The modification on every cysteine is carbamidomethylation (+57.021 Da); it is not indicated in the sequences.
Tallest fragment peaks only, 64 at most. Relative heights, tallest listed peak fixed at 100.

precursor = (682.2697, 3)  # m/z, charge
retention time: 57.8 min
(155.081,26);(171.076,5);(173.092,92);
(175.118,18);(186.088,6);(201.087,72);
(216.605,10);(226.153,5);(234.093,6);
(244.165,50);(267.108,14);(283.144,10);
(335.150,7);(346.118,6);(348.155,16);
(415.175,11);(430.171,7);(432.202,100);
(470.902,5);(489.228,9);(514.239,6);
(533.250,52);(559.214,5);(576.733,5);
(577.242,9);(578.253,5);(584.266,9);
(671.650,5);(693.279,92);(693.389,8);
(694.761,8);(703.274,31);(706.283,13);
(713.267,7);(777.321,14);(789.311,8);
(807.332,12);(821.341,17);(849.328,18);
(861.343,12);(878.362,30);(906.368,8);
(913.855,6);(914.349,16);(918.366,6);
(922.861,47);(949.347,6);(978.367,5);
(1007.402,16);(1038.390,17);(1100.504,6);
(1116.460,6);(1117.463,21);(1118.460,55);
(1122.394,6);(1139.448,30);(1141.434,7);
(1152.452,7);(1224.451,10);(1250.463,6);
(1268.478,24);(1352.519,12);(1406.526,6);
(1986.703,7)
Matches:
1. AEFYEHETCGQCTPCR	99%
Theoretical neutral mass: 2043.7873 Da; Precursor mass error: -0.0 ppm; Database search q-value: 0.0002; Source protein: NADH-quinone oxidoreductase subunit F (nuoF, O66841); Taxon: Aquifex aeolicus; Measured neutral mass: 2043.787 Da
Peaks accounted for:
(155.081,26) [?];(171.076,5) [?];(173.092,92) [a2+];
(175.118,18) [y1+];(186.088,6) [int(GQ)];(201.087,72) [b2+];
(216.605,10) [y3++];(226.153,5) [?];(234.093,6) [?];
(244.165,50) [?];(267.108,14) [int(EH)];(283.144,10) [?];
(335.150,7) [y2+];(346.118,6) [int(CGQ)];(348.155,16) [b3+];
(415.175,11) [y3-NH3+];(430.171,7) [int(YEH)];(432.202,100) [y3+];
(470.902,5) [?];(489.228,9) [?];(514.239,6) [?];
(533.250,52) [y4+];(559.214,5) [int(YEHE)];(576.733,5) [?];
(577.242,9) [int(FYEH)];(578.253,5) [?];(584.266,9) [?];
(671.650,5) [?];(693.279,92) [y5+];(693.389,8) [?];
(694.761,8) [y11-NH3++];(703.274,31) [y11++];(706.283,13) [?];
(713.267,7) [?];(777.321,14) [b6+];(789.311,8) [?];
(807.332,12) [?];(821.341,17) [y6+];(849.328,18) [y13++];
(861.343,12) [?];(878.362,30) [y7+];(906.368,8) [b7+];
(913.855,6) [y14-H2O++];(914.349,16) [y14-NH3++];(918.366,6) [?];
(922.861,47) [y14++];(949.347,6) [?];(978.367,5) [y15-H2O++];
(1007.402,16) [b8+];(1038.390,17) [y8+];(1100.504,6) [?];
(1116.460,6) [?];(1117.463,21) [?];(1118.460,55) [?];
(1122.394,6) [?];(1139.448,30) [y9+];(1141.434,7) [?];
(1152.452,7) [?];(1224.451,10) [b10+];(1250.463,6) [y10-H2O+];
(1268.478,24) [y10+];(1352.519,12) [b11+];(1406.526,6) [?];
(1986.703,7) [?]

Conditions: Species: Aquifex aeolicus. Sample details: strain: VF5; material: cells; medium: SME mineral medium with thiosulfate under H2/CO2; time: late exponential phase; extract: total protein extract (5% SDS), S-Trap digestion. Proteolytic enzyme: trypsin. Peptides were fragmented with HCD and the spectra were recorded on Q Exactive.